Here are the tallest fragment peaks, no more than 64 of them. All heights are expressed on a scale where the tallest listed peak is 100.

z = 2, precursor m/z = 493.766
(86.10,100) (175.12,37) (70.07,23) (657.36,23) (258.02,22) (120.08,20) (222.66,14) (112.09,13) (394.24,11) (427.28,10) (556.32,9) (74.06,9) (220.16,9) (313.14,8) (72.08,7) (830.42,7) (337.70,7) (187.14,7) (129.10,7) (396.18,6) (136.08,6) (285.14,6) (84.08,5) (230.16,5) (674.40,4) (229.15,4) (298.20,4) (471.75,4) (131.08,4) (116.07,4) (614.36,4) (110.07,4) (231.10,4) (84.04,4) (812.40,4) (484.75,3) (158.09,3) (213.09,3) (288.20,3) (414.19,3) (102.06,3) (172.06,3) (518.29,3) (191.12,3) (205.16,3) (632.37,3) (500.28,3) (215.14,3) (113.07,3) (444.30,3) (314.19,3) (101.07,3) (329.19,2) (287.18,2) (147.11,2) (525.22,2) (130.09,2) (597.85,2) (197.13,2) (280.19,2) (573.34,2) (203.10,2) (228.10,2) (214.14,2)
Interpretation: C[Carbamidomethyl]PRELRR (0.60)
Identified fragments:
(86.10,100) [imm L/I] (175.12,37) [y1] (70.07,23) [imm P] (657.36,23) [unassigned] (258.02,22) [unassigned] (120.08,20) [unassigned] (222.66,14) [unassigned] (112.09,13) [imm R-NH3] (394.24,11) [unassigned] (427.28,10) [y3-NH3] (556.32,9) [y4-NH3] (74.06,9) [unassigned] (220.16,9) [unassigned] (313.14,8) [unassigned] (72.08,7) [unassigned] (830.42,7) [unassigned] (337.70,7) [unassigned] (187.14,7) [unassigned] (129.10,7) [unassigned] (396.18,6) [b3-H2O] (136.08,6) [unassigned] (285.14,6) [unassigned] (84.08,5) [unassigned] (230.16,5) [unassigned] (674.40,4) [unassigned] (229.15,4) [unassigned] (298.20,4) [unassigned] (471.75,4) [unassigned] (131.08,4) [unassigned] (116.07,4) [unassigned] (614.36,4) [unassigned] (110.07,4) [unassigned] (231.10,4) [unassigned] (84.04,4) [imm E-H2O] (812.40,4) [b6] (484.75,3) [precursor-H2O++] (158.09,3) [y1-NH3] (213.09,3) [unassigned] (288.20,3) [unassigned] (414.19,3) [b3] (102.06,3) [imm E] (172.06,3) [unassigned] (518.29,3) [unassigned] (191.12,3) [unassigned] (205.16,3) [unassigned] (632.37,3) [unassigned] (500.28,3) [unassigned] (215.14,3) [unassigned] (113.07,3) [unassigned] (444.30,3) [y3] (314.19,3) [y2-NH3] (101.07,3) [unassigned] (329.19,2) [unassigned] (287.18,2) [y4++] (147.11,2) [unassigned] (525.22,2) [b4-H2O] (130.09,2) [unassigned] (597.85,2) [unassigned] (197.13,2) [unassigned] (280.19,2) [unassigned] (573.34,2) [y4] (203.10,2) [unassigned] (228.10,2) [unassigned] (214.14,2) [unassigned]

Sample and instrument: Protein cleavage by trypsin. Fragmentation: HCD; instrument: Q Exactive HF.